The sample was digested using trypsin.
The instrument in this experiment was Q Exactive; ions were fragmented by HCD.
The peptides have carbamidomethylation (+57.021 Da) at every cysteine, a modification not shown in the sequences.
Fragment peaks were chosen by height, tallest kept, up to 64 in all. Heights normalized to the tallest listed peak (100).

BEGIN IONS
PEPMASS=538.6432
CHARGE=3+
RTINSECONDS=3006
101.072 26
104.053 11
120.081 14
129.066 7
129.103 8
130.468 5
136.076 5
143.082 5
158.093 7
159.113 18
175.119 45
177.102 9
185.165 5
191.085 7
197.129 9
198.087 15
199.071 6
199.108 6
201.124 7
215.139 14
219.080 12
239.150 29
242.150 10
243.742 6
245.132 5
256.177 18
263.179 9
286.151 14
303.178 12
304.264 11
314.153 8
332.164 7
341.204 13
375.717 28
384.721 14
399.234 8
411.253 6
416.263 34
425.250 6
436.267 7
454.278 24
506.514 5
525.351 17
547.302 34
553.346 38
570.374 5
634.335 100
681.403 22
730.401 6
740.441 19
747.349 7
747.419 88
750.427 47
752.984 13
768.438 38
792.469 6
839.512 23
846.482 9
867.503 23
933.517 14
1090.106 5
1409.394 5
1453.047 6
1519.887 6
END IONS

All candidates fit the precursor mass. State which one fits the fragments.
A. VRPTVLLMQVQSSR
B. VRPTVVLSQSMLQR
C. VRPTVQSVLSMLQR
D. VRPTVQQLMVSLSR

It's C: VRPTVQSVLSMLQR.

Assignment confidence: confident
Assigned peaks: 175.119 -> y1, 303.178 -> y2, 416.263 -> y3, 547.302 -> y4, 634.335 -> y5, 747.419 -> y6, 846.482 -> y7, 933.517 -> y8, 256.177 -> b2, 454.278 -> b4, 553.346 -> b5, 681.403 -> b6, 341.204 -> b6²⁺, 768.438 -> b7, 384.721 -> b7²⁺, 867.503 -> b8, 158.093 -> y1-NH3, 286.151 -> y2-NH3, 399.234 -> y3-NH3, 730.401 -> y6-NH3, 239.150 -> b2-NH3, 120.081 -> b2-NH3²⁺, 436.267 -> b4-H2O, 750.427 -> b7-H2O, 375.717 -> b7-H2O²⁺, 425.250 -> b8-H2O²⁺, 525.351 -> a5, 740.441 -> a7, 839.512 -> a8, 191.085 -> int(SM-CO), 199.108 -> int(PT), 201.124 -> int(TV), 219.080 -> int(SM), 242.150 -> int(LQ), 245.132 -> int(ML), 314.153 -> int(LSM-H2O), 332.164 -> int(LSM), 101.072 -> imm(Q), 104.053 -> imm(M)